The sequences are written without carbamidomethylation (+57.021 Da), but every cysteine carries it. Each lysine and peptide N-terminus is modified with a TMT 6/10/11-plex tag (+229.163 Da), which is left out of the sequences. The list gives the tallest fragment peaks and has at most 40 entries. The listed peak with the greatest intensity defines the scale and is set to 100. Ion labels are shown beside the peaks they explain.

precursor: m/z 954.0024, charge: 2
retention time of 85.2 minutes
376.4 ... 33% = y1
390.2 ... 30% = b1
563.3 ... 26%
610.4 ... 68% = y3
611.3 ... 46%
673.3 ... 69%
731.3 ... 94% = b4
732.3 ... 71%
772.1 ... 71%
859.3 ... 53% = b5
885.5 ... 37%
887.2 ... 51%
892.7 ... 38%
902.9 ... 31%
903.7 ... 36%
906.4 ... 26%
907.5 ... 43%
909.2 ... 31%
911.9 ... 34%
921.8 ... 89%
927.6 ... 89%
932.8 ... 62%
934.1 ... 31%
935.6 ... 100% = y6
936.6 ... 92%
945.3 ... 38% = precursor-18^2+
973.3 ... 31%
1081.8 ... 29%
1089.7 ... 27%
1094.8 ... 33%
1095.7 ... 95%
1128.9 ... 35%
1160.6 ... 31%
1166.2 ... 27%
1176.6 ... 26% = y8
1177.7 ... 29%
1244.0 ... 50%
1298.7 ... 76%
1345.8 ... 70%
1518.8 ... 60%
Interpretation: CPEDQLPLDYAK 99%
Mods: only the fixed ones
Precursor error: -0.5 ppm
Source protein: TNF receptor-associated factor 4 (TRAF4, Q9BUZ4)
Position in protein: 54-65
Species: Homo sapiens
Precursor neutral mass: 1905.990 Da

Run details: The sample under study is from Homo sapiens. Experimental condition: fraction: 17. The digest was prepared with trypsin. Precursors were fragmented using CID; instrument: Orbitrap Fusion Lumos. Low-resolution MS/MS; allow 0.5 m/z on fragment masses.